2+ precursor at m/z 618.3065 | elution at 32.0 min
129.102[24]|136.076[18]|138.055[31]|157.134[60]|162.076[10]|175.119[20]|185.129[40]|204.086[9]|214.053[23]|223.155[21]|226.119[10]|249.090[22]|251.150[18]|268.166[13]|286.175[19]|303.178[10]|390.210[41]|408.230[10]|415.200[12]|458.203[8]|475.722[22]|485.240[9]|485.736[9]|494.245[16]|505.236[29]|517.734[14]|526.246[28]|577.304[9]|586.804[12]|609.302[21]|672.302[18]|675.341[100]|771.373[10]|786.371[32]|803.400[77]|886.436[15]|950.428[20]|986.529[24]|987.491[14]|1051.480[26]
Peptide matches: {"ALTM(ox)QGLDSQR": "99%"}
Mods: oxidation on M4 | Chemical formula: C49H86N16O19S | Error: +0.7 ppm | Bond coverage: 8 of 10 | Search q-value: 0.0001
Marked peaks: a2 157.134, y1 175.119, b2 185.129, internal TM(ox) 249.090, b3-H2O 268.166, b3 286.175, y2 303.178, y3 390.210, b4-H2O 415.200, y8++ 475.722, y9-CH4SO++ 494.245, y4 505.236, y9-NH3++ 517.734, y9++ 526.246, parent-H2O++ 609.302, y6 675.341, y7-NH3 786.371, y7 803.400, y8-CH4SO 886.436, y8 950.428, y9-CH4SO 987.491, y9 1051.480

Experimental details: Sample conditions: organism: human gut microbiota; material: fecal microbes (stool). The protein sample was treated with trypsin for digestion. Which instrument and fragmentation? Orbitrap Fusion and HCD.